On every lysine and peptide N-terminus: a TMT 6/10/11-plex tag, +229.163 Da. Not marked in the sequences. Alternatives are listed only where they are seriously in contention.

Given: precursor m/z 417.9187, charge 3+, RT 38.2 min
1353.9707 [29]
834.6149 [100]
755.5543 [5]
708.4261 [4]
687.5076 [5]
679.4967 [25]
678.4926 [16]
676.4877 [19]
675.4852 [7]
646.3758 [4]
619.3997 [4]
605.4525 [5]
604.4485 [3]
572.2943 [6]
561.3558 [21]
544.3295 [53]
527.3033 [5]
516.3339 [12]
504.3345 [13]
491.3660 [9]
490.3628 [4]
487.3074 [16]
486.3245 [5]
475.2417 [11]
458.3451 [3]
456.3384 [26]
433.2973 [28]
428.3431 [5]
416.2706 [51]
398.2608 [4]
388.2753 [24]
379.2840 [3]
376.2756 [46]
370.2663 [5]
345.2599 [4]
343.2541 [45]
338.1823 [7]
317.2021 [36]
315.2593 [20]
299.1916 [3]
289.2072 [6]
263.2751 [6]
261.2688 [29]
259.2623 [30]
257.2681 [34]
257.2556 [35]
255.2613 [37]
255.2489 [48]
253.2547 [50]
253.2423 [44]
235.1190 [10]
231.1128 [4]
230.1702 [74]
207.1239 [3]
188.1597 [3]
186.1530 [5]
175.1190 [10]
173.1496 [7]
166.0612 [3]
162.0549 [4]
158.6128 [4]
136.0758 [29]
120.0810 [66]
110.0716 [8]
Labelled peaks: 376.28 = y1; 504.33 = y2; 561.36 = y3; 708.43 = y4; 317.20 = b1; 416.27 = b2; 544.33 = b3; 486.32 = y2-H2O; 487.31 = y2-NH3; 398.26 = b2-H2O; 527.30 = b3-NH3; 289.21 = a1; 388.28 = a2; 516.33 = a3; 120.08 = F immonium; 230.17 = whole tag
ID: SVQFGQK
Reliability: almost certain, 99%
Calculated mass: 1250.7389 Da
Precursor error: -3.7 ppm
Matched intensity: 35%
Backbone bonds with an ion: 6 of 6
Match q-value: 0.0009
Precursor neutral mass: 1250.734 Da
Order not shown by the fragments: none

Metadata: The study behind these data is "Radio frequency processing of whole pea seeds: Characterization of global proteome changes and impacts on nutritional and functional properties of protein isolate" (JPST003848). organism=Lathyrus oleraceus subsp. oleraceus. Sample details: material: seed protein isolate. Cleavage enzyme: trypsin. MS instrument: Q Exactive.